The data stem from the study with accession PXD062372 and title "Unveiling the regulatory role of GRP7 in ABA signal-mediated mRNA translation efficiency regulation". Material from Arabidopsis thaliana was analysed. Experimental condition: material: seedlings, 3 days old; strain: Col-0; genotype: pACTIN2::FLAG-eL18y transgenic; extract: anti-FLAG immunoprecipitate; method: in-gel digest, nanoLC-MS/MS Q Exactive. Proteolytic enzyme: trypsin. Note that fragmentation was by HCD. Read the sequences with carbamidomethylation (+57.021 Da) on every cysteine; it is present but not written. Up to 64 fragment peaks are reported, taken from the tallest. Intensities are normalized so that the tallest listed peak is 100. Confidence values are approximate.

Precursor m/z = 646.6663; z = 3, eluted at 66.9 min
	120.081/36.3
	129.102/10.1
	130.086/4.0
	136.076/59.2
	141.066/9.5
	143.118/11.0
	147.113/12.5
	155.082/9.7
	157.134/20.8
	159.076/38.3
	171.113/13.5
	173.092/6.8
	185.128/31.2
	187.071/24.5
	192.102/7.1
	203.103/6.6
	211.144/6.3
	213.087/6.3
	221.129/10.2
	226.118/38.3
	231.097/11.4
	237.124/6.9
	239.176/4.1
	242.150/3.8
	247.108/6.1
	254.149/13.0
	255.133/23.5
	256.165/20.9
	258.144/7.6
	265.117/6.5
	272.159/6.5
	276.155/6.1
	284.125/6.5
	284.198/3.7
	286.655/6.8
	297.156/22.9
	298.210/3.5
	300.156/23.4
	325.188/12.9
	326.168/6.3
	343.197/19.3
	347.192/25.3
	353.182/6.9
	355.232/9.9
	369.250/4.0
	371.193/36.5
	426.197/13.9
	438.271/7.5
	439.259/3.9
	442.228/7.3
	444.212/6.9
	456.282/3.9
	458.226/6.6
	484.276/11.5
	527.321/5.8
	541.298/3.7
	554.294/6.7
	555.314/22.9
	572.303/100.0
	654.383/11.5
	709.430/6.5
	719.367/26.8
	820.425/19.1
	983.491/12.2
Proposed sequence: N[+0.9840]ALAIAVATEYTFPQAEK
Estimated probability: 0.98
Molecular formula: C88H136N20O29 | Mass error: -0.6 ppm | Explained intensity: 86% | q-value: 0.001 | Observed mass: 1936.977 Da
Assigned peaks: 572.303 (y5); 136.076 (immonium Y); 159.076 (a2); 226.118 (int. PQ); 371.193 (b4); 120.081 (immonium F); 185.128 (int. AL); 719.367 (y6); 347.192 (y3); 187.071 (b2); 300.156 (b3); 555.314 (b6); 297.156 (int. PQA); 256.165 (int. ALA); 157.134 (int. AL-CO); 343.197 (a4); 820.425 (y7); 426.197 (int. PQAE); 171.113 (int. AV); 147.113 (y1); 983.491 (y8); 484.276 (b5); 654.383 (b7); 231.097 (int. TE); 143.118 (int. AV-CO); 129.102 (y1-H2O); 355.232 (int. AIAV); 155.082 (int. AT-H2O); 258.144 (y2-H2O); 237.124 (int. YT-CO); 353.182 (b4-H2O); 173.092 (int. AT); 286.655 (y5++); 554.294 (y5-H2O); 203.103 (int. TE-CO); 458.226 (y4-NH3); 265.117 (int. YT); 272.159 (a3); 213.087 (int. TE-H2O); 247.108 (int. YT-H2O); 276.155 (y2); 527.321 (a6); 130.086 (y1-NH3); 369.250 (int. ALAI); 456.282 (a5); 242.150 (int. AVA); 284.198 (int. IAV); 298.210 (int. LAI)